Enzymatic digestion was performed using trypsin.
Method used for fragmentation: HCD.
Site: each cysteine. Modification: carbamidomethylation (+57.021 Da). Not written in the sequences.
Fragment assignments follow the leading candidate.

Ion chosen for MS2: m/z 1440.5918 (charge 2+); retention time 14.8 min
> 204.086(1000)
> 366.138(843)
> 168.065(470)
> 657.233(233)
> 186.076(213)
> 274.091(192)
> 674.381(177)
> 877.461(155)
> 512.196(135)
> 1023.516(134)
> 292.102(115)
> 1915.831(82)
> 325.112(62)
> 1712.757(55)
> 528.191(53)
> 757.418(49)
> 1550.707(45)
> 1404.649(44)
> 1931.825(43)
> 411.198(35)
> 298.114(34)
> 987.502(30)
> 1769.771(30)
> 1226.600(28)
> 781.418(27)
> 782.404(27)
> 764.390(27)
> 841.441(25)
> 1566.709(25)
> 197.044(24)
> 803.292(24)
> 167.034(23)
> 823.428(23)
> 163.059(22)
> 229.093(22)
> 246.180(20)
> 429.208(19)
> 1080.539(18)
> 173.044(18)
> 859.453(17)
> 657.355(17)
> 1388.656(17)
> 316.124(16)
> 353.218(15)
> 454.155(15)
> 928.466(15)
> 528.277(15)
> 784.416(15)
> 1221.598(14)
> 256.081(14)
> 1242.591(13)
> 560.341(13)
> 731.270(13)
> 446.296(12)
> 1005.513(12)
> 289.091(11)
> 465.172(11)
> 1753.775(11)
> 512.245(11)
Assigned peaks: 246.18 [y2 +VK], 446.30 [y4 +LS], 560.34 [y5 +N], 229.09 [b3 +GGN], 429.21 [b5 +LS], 528.28 [b6 +V], 411.20 [b5-H2O], 168.07 [oxonium HexNAc-2H2O], 186.08 [oxonium HexNAc-H2O], 204.09 [oxonium HexNAc], 274.09 [oxonium NeuAc-H2O], 292.10 [oxonium NeuAc], 366.14 [oxonium HexHexNAc], 512.20 [oxonium HexHexNAcFuc], 528.19 [oxonium Hex2HexNAc], 657.23 [oxonium HexHexNAcNeuAc], 674.38 [Y0], 877.46 [Y1], 1023.52 [Y1+Fuc], 1080.54 [Y2], 1226.60 [Y2+Fuc], 1242.59 [Y3], 1404.65 [Y4], 1566.71 [Y5]
Call: GGNLSVK, glycosylated (about 2206 Da of glycan, composition uncertain) (90%)
Observed mass: 2879.169 Da